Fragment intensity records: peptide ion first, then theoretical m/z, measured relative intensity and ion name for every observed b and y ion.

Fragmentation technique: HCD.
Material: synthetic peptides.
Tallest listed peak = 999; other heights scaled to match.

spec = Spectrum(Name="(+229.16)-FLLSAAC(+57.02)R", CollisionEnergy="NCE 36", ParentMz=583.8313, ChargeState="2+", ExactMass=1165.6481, mz=[175.119, 335.150, 377.239, 406.187, 477.224, 490.323, 564.256, 603.407, 677.340, 690.439, 761.476, 790.424, 832.513, 992.544], intensity=[959, 110, 999, 100, 150, 869, 490, 719, 639, 689, 909, 989, 929, 300], ann=["y1", "y2", "b1", "y3", "y4", "b2", "y5", "b3", "y6", "b4", "b5", "y7", "b6", "b7"])

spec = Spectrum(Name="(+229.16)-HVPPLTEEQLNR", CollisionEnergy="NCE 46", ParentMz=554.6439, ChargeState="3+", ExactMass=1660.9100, mz=[175.119, 184.118, 233.652, 282.179, 289.162, 367.229, 402.246, 466.298, 530.305, 659.347, 788.390, 889.437, 1002.521, 1099.574], intensity=[160, 20, 70, 140, 60, 999, 60, 979, 100, 100, 70, 120, 40, 40], ann=["y1", "b1(2+)", "b2(2+)", "b3(2+)", "y2", "b1", "y3", "b2", "y4", "y5", "y6", "y7", "y8", "y9"])

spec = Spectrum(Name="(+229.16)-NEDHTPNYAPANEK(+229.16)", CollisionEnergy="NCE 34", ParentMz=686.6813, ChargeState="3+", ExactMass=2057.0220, mz=[344.213, 363.174, 376.276, 394.229, 413.698, 429.748, 462.225, 473.256, 505.318, 519.246, 588.283, 600.778, 616.827, 619.361, 636.296, 690.398, 725.342, 787.451, 826.389, 858.488, 1021.552, 1037.485, 1135.594, 1200.548, 1232.647, 1271.585], intensity=[10, 130, 120, 280, 190, 40, 20, 30, 70, 250, 190, 330, 60, 170, 260, 140, 160, 999, 330, 150, 40, 10, 10, 20, 40, 40], ann=["b1", "b4(2+)", "y1", "y5(2+)", "b5(2+)", "y6(2+)", "b6(2+)", "b2", "y2", "b7(2+)", "b3", "b8(2+)", "y9(2+)", "y3", "b9(2+)", "y4", "b4", "y5", "b5", "y6", "y7", "b7", "y8", "b8", "y9", "b9"])

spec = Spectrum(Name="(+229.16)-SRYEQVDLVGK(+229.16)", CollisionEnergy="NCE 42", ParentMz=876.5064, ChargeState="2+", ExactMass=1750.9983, mz=[317.202, 376.276, 433.297, 447.238, 473.303, 532.366, 554.285, 610.827, 636.367, 645.450, 718.409, 760.477, 765.409, 859.545, 893.468, 987.604, 992.536, 1107.563, 1220.647, 1279.710, 1319.716, 1376.737], intensity=[200, 470, 859, 30, 380, 310, 370, 40, 40, 519, 40, 170, 400, 70, 130, 80, 80, 999, 90, 30, 50, 60], ann=["b1", "y1", "y2", "b5(2+)", "b2", "y3", "b7(2+)", "b8(2+)", "b3", "y4", "y10(2+)", "y5", "b4", "y6", "b5", "y7", "b6", "b7", "b8", "y9", "b9", "b10"])

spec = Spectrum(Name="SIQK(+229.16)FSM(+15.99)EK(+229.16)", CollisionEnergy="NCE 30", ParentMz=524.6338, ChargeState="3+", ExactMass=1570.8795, mz=[201.123, 326.681, 329.182, 343.724, 370.197, 376.276, 417.258, 443.731, 460.774, 505.318, 598.813, 622.360, 652.354, 686.389, 739.386, 833.508, 886.454, 920.540], intensity=[637, 188, 203, 565, 203, 753, 101, 116, 43, 999, 29, 854, 811, 927, 970, 159, 391, 58], ann=["b2", "y3(2+)", "b3", "b4(2+)", "y4(2+)", "y1", "b5(2+)", "y5(2+)", "b6(2+)", "y2", "b8(2+)", "y6(2+)", "y3", "y7(2+)", "y4", "b5", "y5", "b6"])

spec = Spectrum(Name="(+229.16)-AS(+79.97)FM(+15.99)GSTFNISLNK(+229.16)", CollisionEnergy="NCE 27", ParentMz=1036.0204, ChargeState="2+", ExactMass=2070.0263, mz=[301.207, 376.276, 468.206, 490.319, 603.403, 615.274, 690.435, 762.310, 803.519, 819.331, 917.562, 1064.630, 1165.678, 1252.710, 1309.731, 1381.606, 1456.767, 1603.835], intensity=[509, 749, 669, 779, 310, 160, 999, 280, 240, 140, 260, 230, 160, 80, 210, 120, 60, 90], ann=["b1", "y1", "b2", "y2", "y3", "b3", "y4", "b4", "y5", "b5", "y6", "y7", "y8", "y9", "y10", "b10", "y11", "y12"])

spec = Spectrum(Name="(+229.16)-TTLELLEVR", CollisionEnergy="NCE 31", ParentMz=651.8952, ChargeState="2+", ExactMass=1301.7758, mz=[175.119, 274.187, 331.218, 403.230, 432.266, 516.314, 545.350, 629.398, 674.392, 758.441, 787.476, 871.525, 900.560, 972.572, 1029.603, 1128.671], intensity=[360, 839, 120, 20, 80, 40, 100, 240, 430, 70, 480, 80, 360, 250, 999, 170], ann=["y1", "y2", "b1", "y3", "b2", "y4", "b3", "y5", "b4", "y6", "b5", "y7", "b6", "y8", "b7", "b8"])

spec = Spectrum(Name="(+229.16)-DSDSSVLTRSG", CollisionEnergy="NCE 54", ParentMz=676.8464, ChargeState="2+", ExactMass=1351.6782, mz=[163.071, 319.172, 345.197, 420.220, 432.229, 533.304, 547.256, 632.373, 634.288, 719.405, 721.320, 806.437, 820.389, 1008.496], intensity=[120, 170, 619, 90, 220, 50, 999, 20, 420, 10, 430, 60, 40, 20], ann=["y2", "y3", "b1", "y4", "b2", "y5", "b3", "y6", "b4", "y7", "b5", "y8", "b6", "y10"])

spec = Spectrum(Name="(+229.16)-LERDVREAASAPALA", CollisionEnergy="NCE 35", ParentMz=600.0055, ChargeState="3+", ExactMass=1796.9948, mz=[203.139, 343.254, 371.229, 372.216, 472.297, 499.801, 564.322, 628.398, 635.359, 663.860, 678.875, 714.394, 743.425, 762.920, 798.439, 854.981], intensity=[250, 20, 50, 50, 40, 20, 60, 20, 40, 20, 190, 769, 140, 280, 999, 30], ann=["y2", "b1", "y4", "b4(2+)", "b2", "b6(2+)", "b7(2+)", "b3", "b9(2+)", "y13(2+)", "b10(2+)", "b11(2+)", "b4", "b12(2+)", "b13(2+)", "b14(2+)"])

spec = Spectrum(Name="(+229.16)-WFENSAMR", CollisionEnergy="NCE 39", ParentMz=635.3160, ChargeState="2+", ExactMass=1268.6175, mz=[175.119, 306.159, 377.197, 416.250, 464.229, 563.318, 578.271, 692.361, 707.314, 806.403, 854.383, 893.435, 964.473], intensity=[999, 110, 90, 420, 90, 240, 320, 300, 120, 230, 330, 270, 220], ann=["y1", "y2", "y3", "b1", "y4", "b2", "y5", "b3", "y6", "b4", "y7", "b5", "b6"])

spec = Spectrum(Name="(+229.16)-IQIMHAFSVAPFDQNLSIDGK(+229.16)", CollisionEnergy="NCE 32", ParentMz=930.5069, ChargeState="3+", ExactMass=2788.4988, mz=[343.254, 376.276, 426.752, 433.297, 462.270, 471.313, 535.805, 548.324, 579.321, 584.397, 628.855, 661.408, 664.373, 715.437, 731.891, 748.440, 767.409, 843.947, 852.496, 861.524, 907.977, 923.533, 964.998, 975.567, 1021.540, 1070.602, 1103.626, 1218.653, 1256.702, 1327.739, 1365.721, 1462.774, 1533.811], intensity=[156, 626, 554, 831, 987, 84, 770, 602, 831, 180, 205, 289, 770, 349, 337, 999, 144, 241, 337, 361, 253, 265, 265, 277, 156, 277, 229, 217, 217, 578, 108, 806, 229], ann=["b1", "y1", "b5(2+)", "y2", "b6(2+)", "b2", "b7(2+)", "y3", "b8(2+)", "b3", "b9(2+)", "y4", "b10(2+)", "b4", "y11(2+)", "y5", "y12(2+)", "b13(2+)", "b5", "y6", "b14(2+)", "b6", "b15(2+)", "y7", "b16(2+)", "b7", "y8", "y9", "b9", "b10", "y10", "y11", "y12"])